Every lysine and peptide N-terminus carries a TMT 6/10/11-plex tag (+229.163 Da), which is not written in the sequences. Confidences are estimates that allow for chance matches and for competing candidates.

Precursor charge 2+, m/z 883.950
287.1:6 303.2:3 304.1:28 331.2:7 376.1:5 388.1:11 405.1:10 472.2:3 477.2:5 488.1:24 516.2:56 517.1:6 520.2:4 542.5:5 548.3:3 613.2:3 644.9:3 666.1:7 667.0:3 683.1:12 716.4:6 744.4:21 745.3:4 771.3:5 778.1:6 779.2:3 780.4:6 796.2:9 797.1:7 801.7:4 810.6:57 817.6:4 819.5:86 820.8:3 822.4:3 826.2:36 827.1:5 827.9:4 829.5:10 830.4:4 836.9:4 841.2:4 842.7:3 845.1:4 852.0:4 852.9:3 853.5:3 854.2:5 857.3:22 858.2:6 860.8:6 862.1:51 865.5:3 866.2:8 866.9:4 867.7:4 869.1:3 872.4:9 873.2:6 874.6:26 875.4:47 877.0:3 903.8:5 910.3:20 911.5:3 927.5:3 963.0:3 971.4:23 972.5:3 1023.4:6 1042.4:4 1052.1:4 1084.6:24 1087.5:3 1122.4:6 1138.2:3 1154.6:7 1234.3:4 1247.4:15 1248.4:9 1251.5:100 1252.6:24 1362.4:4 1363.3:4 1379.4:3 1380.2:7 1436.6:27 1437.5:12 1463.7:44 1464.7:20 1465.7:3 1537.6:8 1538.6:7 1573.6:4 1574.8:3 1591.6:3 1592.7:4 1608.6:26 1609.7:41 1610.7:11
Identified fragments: 304.1 [y2 +RE], 520.2 [y4 +TD], 683.1 [y5 +Y], 796.2 [y6 +L], 910.3 [y7 +N], 1023.4 [y8 +I], 1154.6 [y9 +M], 1251.5 [y10 +P], 1436.6 [y12 +GQ], 331.2 [b1 +T], 388.1 [b2 +G], 516.2 [b3 +Q], 613.2 [b4 +P], 744.4 [b5 +M], 857.3 [b6 +I], 971.4 [b7 +N], 1084.6 [b8 +L], 1463.7 [b11 +YTD], 810.6 [b12 2+ +R], 303.2 [a1], 488.1 [a3], 874.6 [p-H2O 2+], 517.1 [b3 iso1], 745.3 [b5 iso1], 858.2 [b6 iso1], 911.5 [y7 iso1], 972.5 [b7 iso1], 1252.6 [y10 iso1], 1437.5 [y12 iso1], 1464.7 [b11 iso1]
Best candidate: TGQPMINLYTDRE
Chance of being right: 0.99
Not ruled out: -
Formula: C73[13C]4H124N19[15N]O25S
Bonds covered: 11 of 12
Protein match: RNA-binding protein FUS (FUS, P35637)
Protein positions: 317-329
Organism: Homo sapiens
Observed mass: 1765.885 Da
Specificity: one end was not made by the enzyme
Residues the ladder does not order: T10-D11

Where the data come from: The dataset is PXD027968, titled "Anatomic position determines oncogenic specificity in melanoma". In terms of species, the sample is from Homo sapiens. Cell lysis, anti-V5 immunoprecipitation on Protein G beads, on-bead trypsin/LysC digestion, TMT11-plex labelling, high-pH reversed-phase fractionation into 4 fractions; EASY-nLC 1200 with Orbitrap Fusion Lumos, MS3 SPS. Experimental condition: strain: WM3918; material: melanoma cells; genotype: CRKL overexpression; extract: anti-V5 immunoprecipitation; multiplexed groups: V5-tagged CRKL bait (6 replicates) and untagged CRKL control (5 replicates). Digest: trypsin. The instrument in this experiment was Orbitrap Fusion Lumos; ions were fragmented by CID. Fragments were measured at unit resolution, so match them within 0.5 m/z.